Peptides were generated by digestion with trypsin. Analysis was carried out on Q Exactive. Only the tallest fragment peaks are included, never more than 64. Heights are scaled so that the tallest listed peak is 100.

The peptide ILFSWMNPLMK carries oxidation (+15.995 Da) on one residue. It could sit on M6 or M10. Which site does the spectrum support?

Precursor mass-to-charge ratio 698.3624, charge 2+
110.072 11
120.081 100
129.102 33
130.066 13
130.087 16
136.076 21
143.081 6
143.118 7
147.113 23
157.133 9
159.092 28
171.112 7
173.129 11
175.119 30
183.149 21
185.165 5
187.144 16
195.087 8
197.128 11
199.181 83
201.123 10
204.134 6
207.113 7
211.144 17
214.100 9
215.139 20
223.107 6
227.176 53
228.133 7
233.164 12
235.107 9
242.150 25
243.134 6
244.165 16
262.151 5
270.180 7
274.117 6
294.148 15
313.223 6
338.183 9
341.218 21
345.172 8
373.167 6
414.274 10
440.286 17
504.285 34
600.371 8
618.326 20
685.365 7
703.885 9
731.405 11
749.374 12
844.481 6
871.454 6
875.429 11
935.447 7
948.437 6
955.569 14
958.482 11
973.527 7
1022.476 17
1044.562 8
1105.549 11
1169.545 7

The ions y2 at 294.148, y4 at 504.285 and y5 at 618.326 fit M10 and not M6. ILFSWMNPLM(ox)K, modified at M10.

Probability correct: 99%
Peak labels: immonium F at 120.081, y1-18 at 129.102, y1-17 at 130.087, y1 at 147.113, immonium W at 159.092, PL-28 internal at 183.149, a2 at 199.181, FS-28 internal at 207.113, PL internal at 211.144, b2 at 227.176, FS internal at 235.107, SW internal at 274.117, y2 at 294.148, y4-64 at 440.286, y4 at 504.285, y5 at 618.326, y6-64 at 685.365, y6 at 749.374, y7-64 at 871.454, y7 at 935.447, y8-64 at 958.482, y8 at 1022.476, y9-64 at 1105.549, y9 at 1169.545